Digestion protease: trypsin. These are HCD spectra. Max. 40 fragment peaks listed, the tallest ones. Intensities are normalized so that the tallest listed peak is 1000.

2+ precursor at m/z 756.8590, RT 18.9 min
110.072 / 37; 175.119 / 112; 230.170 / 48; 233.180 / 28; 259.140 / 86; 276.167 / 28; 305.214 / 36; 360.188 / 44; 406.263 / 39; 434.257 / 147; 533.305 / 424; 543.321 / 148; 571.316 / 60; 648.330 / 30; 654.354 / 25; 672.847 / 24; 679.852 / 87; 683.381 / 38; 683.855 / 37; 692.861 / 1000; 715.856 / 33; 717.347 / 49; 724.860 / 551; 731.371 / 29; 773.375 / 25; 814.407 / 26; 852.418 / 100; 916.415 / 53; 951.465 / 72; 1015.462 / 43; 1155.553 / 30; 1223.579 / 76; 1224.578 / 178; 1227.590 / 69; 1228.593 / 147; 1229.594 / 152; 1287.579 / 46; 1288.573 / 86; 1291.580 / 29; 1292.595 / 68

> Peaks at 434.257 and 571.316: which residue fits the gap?
The observed gap, 137.059, agrees with the residue mass of histidine (H), 137.059.

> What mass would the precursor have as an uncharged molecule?
1511.703 Da = 2 × (m/z − 1.00728).

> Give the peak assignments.
* 175.12 = y1
* 276.17 = y2
* 533.31 = y5
* 648.33 = y6
* 434.26 = b1
* 571.32 = b2
* 259.14 = y2-NH3
* 360.19 = y3-NH3
* 731.37 = y7-CH4SO
* 1015.46 = y9-CH4SO
* 654.35 = b3-CH4SO
* 916.42 = b5-CH4SO
* 406.26 = a1
* 543.32 = a2
* 724.86 = parent-CH4SO²⁺
* 110.07 = H immonium
* 305.21 = intact tag

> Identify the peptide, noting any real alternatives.
1. [TMTpro]-EHM[Oxidation]M[Oxidation]DGVTTR [near certain]

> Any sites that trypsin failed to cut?
No missed sites.

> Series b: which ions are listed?
b1 and b2.

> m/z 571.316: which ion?
m/z 571.316, ion b2, the first 2 residues (EH), charge 1+.

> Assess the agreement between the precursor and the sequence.
The m/z should be 756.8589 in theory, so the error is +0.1 ppm.